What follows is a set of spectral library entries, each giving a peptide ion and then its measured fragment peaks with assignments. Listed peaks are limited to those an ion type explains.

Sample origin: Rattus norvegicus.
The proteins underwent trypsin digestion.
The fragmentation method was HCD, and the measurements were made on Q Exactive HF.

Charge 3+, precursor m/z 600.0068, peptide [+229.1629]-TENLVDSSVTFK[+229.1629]
#1 1075.544 6 b8
#2 1057.538 25 b8-H2O
#3 1012.548 8 y7
#4 988.524 12 b7
#5 970.506 5 b7-H2O
#6 901.483 23 b6
#7 899.503 5 precursor²⁺
#8 897.518 6 y6
#9 810.496 6 y5
#10 786.458 24 b5
#11 723.464 16 y4
#12 687.389 94 b4
#13 659.397 13 a4
#14 624.393 100 y3
#15 606.383 4 y3-H2O
#16 574.303 51 b3
#17 523.345 61 y2
#18 460.262 7 b2
#19 376.276 69 y1
#20 331.219 5 b1
#21 230.170 35 cleaved tag
#22 215.103 9 int. VD
#23 201.123 6 int. VT
#24 120.081 18 imm F
Reliability: 99%

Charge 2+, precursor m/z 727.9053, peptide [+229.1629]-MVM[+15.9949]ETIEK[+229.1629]
#1 1079.551 1 b7
#2 1015.534 1 b7-CH4SO
#3 995.525 1 y6
#4 931.534 4 y6-CH4SO
#5 848.487 2 y5
#6 830.473 2 y5-H2O
#7 719.439 4 y4
#8 718.900 4 precursor-H2O²⁺
#9 695.906 100 precursor-CH4SO²⁺
#10 618.394 2 y3
#11 543.314 1 b3-CH4SO
#12 505.321 3 y2
#13 460.278 5 b2
#14 432.285 7 a2
#15 376.276 8 y1
#16 361.211 9 b1
#17 333.217 2 a1
#18 230.171 17 cleaved tag
Reliability: 99%